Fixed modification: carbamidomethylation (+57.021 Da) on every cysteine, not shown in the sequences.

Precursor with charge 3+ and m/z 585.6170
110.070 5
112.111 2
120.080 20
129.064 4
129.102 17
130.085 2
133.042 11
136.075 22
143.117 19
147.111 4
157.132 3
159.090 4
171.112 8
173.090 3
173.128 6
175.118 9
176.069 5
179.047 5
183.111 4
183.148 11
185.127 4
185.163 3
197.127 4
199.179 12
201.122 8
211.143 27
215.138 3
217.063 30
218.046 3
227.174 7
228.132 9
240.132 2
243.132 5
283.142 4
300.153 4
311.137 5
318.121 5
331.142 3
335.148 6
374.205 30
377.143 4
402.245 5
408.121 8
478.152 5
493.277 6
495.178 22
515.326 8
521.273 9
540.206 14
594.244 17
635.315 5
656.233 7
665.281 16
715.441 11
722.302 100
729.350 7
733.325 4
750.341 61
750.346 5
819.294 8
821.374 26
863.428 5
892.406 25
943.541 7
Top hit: [Delta:H(2)C(2)]-LAYFNDIAVGAVCCR
Probability correct: 90%
Modifications: an acetaldehyde adduct on the N-terminus
Monoisotopic mass: 1753.8280 Da
Error: +0.7 ppm
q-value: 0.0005
Protein's organism: Homo sapiens
Precursor neutral mass: 1753.829 Da
Residues whose order the peaks leave open: L1-A2
Explained peaks:
112.111  a1
120.080  imm(F)
129.064  int. GA
133.042  imm(C(cam))
136.075  imm(Y)
143.117  int. AV-28
157.132  int. IA-28
171.112  int. AV
175.118  y1
183.148  a2
185.127  int. IA
211.143  b2
228.132  int. AVG
283.142  int. YF-28
300.153  int. DIA
311.137  int. YF
318.121  y2-17
331.142  int. AVC
335.148  y2
374.205  b3
377.143  int. FND
478.152  y3-17
493.277  a4
495.178  y3
521.273  b4
540.206  int. YFND
594.244  y4
635.315  b5
665.281  y5
722.302  y6
750.346  b6
821.374  y7
863.428  b7
892.406  y8

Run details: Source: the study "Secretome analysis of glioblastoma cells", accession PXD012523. The sample was sourced from Homo sapiens. The sample: strain: LN308 glioblastoma cell line; material: conditioned medium (secretome); medium: serum-free DMEM; extract: ethanol-precipitated proteins, tryptic digest. Digestion: trypsin. Spectra were acquired on Q Exactive.